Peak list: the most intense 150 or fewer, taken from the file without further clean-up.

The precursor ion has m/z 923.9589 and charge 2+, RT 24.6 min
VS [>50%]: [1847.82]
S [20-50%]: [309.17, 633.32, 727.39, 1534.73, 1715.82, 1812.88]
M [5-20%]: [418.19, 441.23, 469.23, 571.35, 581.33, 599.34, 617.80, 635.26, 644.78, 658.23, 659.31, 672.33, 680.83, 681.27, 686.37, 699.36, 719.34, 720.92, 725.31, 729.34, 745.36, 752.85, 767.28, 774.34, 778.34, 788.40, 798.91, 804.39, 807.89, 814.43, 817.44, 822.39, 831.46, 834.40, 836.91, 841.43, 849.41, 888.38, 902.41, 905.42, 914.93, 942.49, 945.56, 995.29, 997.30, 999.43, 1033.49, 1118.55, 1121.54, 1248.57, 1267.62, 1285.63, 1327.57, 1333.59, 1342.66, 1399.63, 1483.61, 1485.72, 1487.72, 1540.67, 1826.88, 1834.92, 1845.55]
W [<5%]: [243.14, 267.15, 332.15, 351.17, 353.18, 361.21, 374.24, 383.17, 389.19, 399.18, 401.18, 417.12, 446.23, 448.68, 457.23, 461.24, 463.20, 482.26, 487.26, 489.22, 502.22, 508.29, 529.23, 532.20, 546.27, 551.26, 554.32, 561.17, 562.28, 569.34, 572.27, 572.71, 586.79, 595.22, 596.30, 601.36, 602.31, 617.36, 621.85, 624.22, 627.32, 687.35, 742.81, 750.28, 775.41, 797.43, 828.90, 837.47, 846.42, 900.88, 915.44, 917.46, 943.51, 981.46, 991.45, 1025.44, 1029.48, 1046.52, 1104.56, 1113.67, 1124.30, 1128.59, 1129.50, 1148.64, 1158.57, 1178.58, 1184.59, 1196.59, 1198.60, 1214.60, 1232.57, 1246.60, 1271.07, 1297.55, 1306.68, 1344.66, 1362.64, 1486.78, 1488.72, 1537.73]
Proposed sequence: TAAELLQSQGSQAGGSQTL
Conf.: strong
Modifications: none
Precursor mass error: -1.9 ppm
Explained intensity: 18%
Backbone bonds with an ion: 9 of 18
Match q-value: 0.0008
Termini: one end was not made by the enzyme
Order taken from the database: T1-L6, G10-Q12, G15-S16, Q17-T18
Peak identities:
361.21,y3
562.28,y6
633.32,y7
905.42,y10
1033.49,y11
1248.57,y13
599.34,b6
727.39,b7
814.43,b8
942.49,b9
1214.60,b12
1285.63,b13
1342.66,b14
1715.82,b18
1344.66,y14-17
581.33,b6-18
1196.59,b12-18
1267.62,b13-18
571.35,a6
915.44,p-17^2

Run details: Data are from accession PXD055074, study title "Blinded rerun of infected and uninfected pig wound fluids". The sample under study is from Sus scrofa domesticus. Recorded for this sample: material: wound fluid from dressing; time: 24 hours post infection (day 1); extract: endogenous peptides (30 kDa filtrate). Protease used: trypsin. Instrument of acquisition: timsTOF HT.